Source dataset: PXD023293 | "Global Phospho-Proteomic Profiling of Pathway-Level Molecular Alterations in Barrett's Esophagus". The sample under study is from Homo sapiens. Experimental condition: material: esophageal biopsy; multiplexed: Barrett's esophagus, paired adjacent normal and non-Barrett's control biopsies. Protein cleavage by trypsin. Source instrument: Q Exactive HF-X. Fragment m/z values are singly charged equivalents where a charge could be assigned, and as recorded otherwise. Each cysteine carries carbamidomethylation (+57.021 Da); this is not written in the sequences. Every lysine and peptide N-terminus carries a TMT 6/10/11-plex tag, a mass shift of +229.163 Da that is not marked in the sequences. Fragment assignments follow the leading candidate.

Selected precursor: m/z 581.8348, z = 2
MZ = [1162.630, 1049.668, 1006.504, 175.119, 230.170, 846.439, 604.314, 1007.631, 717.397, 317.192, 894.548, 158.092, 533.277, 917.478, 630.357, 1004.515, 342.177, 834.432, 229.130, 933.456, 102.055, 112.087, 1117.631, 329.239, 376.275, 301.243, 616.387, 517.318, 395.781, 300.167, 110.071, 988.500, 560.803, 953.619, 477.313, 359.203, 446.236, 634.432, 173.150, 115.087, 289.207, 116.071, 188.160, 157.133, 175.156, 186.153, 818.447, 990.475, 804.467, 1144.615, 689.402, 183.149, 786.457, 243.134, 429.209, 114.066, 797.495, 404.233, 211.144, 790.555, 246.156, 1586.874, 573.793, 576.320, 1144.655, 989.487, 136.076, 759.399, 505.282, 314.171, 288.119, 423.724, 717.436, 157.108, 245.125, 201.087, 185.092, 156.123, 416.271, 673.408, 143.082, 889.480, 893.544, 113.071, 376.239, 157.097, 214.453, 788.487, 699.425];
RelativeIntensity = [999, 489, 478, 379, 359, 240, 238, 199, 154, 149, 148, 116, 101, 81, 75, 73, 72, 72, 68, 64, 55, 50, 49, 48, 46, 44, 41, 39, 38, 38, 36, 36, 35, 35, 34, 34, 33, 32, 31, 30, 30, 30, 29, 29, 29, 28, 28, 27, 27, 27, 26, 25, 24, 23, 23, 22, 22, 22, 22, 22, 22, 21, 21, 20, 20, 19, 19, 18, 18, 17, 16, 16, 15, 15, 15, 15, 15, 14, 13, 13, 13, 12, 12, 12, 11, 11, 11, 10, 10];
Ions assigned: 175.119 is y1 | 359.203 is y3 | 446.236 is y4 | 834.432 is y8 | 329.239 is b1 | 416.271 is b2 | 517.318 is b3 | 616.387 is b4 | 717.436 is b5 | 804.467 is b6 | 157.108 is y1-H2O | 158.092 is y1-NH3 | 245.125 is y2-NH3 | 342.177 is y3-NH3 | 429.209 is y4-NH3 | 699.425 is b5-H2O | 786.457 is b6-H2O | 301.243 is a1 | 112.087 is imm. R-NH3 | 230.170 is whole tag
Potential peptides:
1. VSTVTSPSR | 99%
Modified residues: only the fixed ones | Theoretical neutral mass: 1161.6556 Da | Mass error: -0.5 ppm | Share of listed intensity explained: 23% | Bonds covered: 7 of 8 | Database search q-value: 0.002 | From protein: Protein ELYS (AHCTF1, Q8WYP5) | Location: 1893-1901 | Order taken from the database: P7-S8